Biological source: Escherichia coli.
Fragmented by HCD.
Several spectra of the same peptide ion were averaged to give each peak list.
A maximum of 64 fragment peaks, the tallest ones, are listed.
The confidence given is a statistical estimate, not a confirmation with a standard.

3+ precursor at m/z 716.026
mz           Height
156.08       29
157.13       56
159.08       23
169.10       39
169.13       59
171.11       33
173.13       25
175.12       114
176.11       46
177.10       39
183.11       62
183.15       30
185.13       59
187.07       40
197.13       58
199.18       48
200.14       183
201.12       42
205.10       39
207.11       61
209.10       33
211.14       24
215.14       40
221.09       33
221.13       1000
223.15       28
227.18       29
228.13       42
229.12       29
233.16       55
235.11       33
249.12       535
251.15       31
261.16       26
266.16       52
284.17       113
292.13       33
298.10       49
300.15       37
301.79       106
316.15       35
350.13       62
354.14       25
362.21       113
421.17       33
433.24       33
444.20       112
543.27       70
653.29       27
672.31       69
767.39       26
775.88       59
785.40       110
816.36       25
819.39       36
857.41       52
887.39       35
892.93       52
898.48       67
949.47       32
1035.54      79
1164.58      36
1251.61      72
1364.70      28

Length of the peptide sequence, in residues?
Peptide length = 18 residues.

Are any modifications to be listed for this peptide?
Yes. What should be reported: carbamidomethylation on C16.

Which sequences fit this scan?
TFIAYGELSEHILEVC(+57.02)HK (confidence 99%)

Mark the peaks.
| m/z | ion |
|---|---|
| 221.13 | a_2 |
| 249.12 | b_2 |
| 284.17 | y_2 |
| 362.21 | b_3 |
| 444.20 | y_3 |
| 785.40 | y_6 |
| 1035.54 | y_8 |
| 1251.61 | y_10 |
| 543.27 | y_4 |
| 672.31 | y_5 |
| 898.48 | y_7 |
| 183.11 | int. LS-H2O |
| 350.13 | int. YGE |
| 207.11 | int. AY-CO |
| 775.88 | y_13++ |
| 185.13 | int. IA |
| 157.13 | int. IA-CO |
| 233.16 | int. FI-CO |
| 266.16 | y_2-H2O |
| 892.93 | y_15++ |
| 857.41 | y_14++ |
| 298.10 | int. C(+57.02)H |
| 199.18 | int. IL-CO |
| 201.12 | int. LS |
| 187.07 | int. GE |
| 300.15 | int. GEL |
| 1164.58 | y_9 |
| 221.09 | int. YG |
| 421.17 | int. AYGE |
| 235.11 | int. AY |
| 433.24 | b_4 |
| 292.13 | int. AYG |
| 949.47 | y_16++ |
| 251.15 | int. HI |
| 229.12 | int. EV |
| 227.18 | int. IL |
| 1364.70 | y_11 |
| 223.15 | int. HI-CO |
| 261.16 | int. FI |
| 767.39 | y_6-H2O |
| 354.14 | int. SEH |
| 173.13 | int. LS-CO |
| 159.08 | int. GE-CO |